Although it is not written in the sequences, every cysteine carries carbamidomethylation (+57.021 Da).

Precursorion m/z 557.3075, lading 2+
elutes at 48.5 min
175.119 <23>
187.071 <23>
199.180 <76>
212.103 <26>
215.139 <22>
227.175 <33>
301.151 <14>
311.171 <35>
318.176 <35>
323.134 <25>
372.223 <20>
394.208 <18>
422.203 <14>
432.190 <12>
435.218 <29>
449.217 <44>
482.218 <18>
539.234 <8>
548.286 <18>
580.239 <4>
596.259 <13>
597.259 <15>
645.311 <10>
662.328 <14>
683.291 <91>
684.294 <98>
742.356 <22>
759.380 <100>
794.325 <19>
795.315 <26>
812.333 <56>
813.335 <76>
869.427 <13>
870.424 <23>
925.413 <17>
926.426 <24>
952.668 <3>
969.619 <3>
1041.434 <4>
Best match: LLQPNVMNGK (confidence 0.99)
PTMs: none; Calculated mass: 1112.6012 Da; Error: -0.7 ppm; Matched intensity: 36%; Cleavages seen: 6 of 9; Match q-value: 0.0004; From protein: Complement C3 (LOC106569365, A0A1S3LZ12); Observed mass: 1112.600 Da; Stretches of unproven order: N8-K10
Matched peaks: 759.380 (y7), 199.180 (a2), 449.217 (y4), 318.176 (y3), 311.171 (internal-PNV), 227.175 (b2), 742.356 (y7-NH3), 548.286 (y5), 662.328 (y6), 301.151 (y3-NH3), 432.190 (y4-NH3)
Probable second peptide in the scan: ADLESNFCR (2+), giving 175.119 (y1), 187.071 (b2), 482.218 (y3), 596.259 (y4), 683.291 (y5), 812.333 (y6), 925.413 (y7)

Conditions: Species sampled: Salmo salar. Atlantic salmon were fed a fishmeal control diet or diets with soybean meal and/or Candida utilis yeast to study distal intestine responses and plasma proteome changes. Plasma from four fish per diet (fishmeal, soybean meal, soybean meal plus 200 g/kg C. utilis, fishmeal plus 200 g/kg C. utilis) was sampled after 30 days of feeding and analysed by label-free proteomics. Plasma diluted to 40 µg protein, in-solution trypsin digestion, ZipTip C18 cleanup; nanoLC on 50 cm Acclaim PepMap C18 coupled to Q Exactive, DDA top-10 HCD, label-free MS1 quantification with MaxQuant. Sample details: material: blood plasma. Digestion enzyme: trypsin. The mass spectrometer used for acquisition was Q Exactive.